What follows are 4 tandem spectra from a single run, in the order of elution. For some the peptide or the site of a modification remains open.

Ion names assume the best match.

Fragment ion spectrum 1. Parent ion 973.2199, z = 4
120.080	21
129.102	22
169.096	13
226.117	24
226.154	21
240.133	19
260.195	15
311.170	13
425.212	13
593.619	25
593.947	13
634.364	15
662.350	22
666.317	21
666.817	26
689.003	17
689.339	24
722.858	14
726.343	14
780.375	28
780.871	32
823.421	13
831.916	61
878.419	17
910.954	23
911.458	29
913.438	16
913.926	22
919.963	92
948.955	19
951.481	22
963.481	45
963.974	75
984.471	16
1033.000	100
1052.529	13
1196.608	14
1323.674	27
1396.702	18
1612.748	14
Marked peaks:
ion	m/z
y1-H2O	129.102
int. PAA	240.133
y2	260.195
int. PAAA	311.170
int. QQPA	425.212
y12++	662.350
y20+++	689.003
y20+++ isotope	689.339
b18++	913.438
y18++	948.955
y19++	984.471
b21++	1033.000
y12	1323.674
y14	1612.748
Suggested sequence: GSSPQN(deam)TTTPKPSVEGQQPAAAAAC(cam)EPVDHAQSESILK - speculative, 20%; GSSPQNTTTPKPSVEGQQPAAAAAC(cam)EPVDHAQSESILK with an M+1 precursor - speculative, 15%; GSSPQ(deam)NTTTPKPSVEGQQPAAAAAC(cam)EPVDHAQSESILK - speculative, 10%; GSSPQNTTTPKPSVEGQQ(deam)PAAAAAC(cam)EPVDHAQSESILK - speculative, 10%

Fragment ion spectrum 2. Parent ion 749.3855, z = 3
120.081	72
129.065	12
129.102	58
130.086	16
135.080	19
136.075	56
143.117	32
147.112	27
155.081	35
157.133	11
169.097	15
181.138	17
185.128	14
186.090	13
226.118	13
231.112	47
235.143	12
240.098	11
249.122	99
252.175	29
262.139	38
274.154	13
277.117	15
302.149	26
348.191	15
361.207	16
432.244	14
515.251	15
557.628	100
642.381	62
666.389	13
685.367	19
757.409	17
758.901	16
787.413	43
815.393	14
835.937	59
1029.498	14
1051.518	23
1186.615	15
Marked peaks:
ion	m/z
imm. F	120.081
y1-H2O	129.102
y1-NH3	130.086
y1	147.112
y2	262.139
int. FPG	302.149
y3	361.207
y4	432.244
y6	642.381
y12++	685.367
y7	757.409
y13++	758.901
y14++	787.413
y15++	835.937
Suggested sequence: (ac)-EKEFPGFLENQKDPLAVDK - good, 95%
Modified residues: acetylation on the N-terminus
Monoisotopic mass: 2245.1267 Da
Cleavages seen: 10 of 18

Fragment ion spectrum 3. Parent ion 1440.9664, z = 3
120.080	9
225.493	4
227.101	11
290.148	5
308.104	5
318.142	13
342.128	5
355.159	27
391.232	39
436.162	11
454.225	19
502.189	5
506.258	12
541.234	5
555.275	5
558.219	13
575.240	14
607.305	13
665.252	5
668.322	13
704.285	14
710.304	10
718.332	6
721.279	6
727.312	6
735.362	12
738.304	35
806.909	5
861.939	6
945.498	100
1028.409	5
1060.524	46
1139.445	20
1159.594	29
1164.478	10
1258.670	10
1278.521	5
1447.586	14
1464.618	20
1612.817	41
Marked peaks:
ion	m/z
imm. F	120.080
int. PE	227.101
int. FC(cam)	308.104
int. PED	342.128
int. QPE	355.159
y3	391.232
int. C(cam)FQ	436.162
int. PEQV	454.225
y4	506.258
int. PNSQN	541.234
int. PIQTD	555.275
y5	607.305
int. PEQVVD	668.322
int. PEDTNF	704.285
y6-NH3	718.332
int. PNSQNW	727.312
y6	735.362
y14++	806.909
y15-H2O++	861.939
y8	945.498
y9	1060.524
y10	1159.594
y11	1258.670
y14	1612.817
Suggested sequence: (ac)-M(ox)AYQEYPNSQNWPEDTNFC(cam)FQPEQVVDPIQTDPFK - fair, 75%; (ac)-MAYQEYPNSQNW(ox)PEDTNFC(cam)FQPEQVVDPIQTDPFK - speculative, 10%
Same sequence; the site is what is uncertain.

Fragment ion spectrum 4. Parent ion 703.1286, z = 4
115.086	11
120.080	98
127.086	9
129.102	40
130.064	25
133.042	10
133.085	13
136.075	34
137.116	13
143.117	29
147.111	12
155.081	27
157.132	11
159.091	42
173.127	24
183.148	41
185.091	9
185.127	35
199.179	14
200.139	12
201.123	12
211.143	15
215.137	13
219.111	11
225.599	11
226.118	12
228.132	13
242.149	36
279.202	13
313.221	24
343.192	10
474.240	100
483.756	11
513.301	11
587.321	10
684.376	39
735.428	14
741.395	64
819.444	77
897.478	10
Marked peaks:
ion	m/z
imm. F	120.080
int. GP-CO	127.086
imm. C(cam)	133.042
int. GP	155.081
a2	157.132
imm. W	159.091
int. VT-CO	173.127
int. LP-CO	183.148
b2	185.127
int. VT	201.123
int. LP	211.143
int. PQ	226.118
int. AGV	228.132
b3	242.149
y5	474.240
y10++	483.756
b6	513.301
y6	587.321
y7	684.376
y8	741.395
y16++	819.444
Suggested sequence: LAGVTALSC(cam)WLPLRASFPQGPIGGANR - good, 90%
Modified residues: carbamidomethylation on C9
Monoisotopic mass: 2808.4857 Da
Cleavages seen: 9 of 26

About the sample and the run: The sample analysed here came from Homo sapiens. Conditions of this sample: material: primary proximal tubular epithelial cells; method: SILAC spike-in (heavy reference), Q Exactive. MS/MS fragmentation: HCD.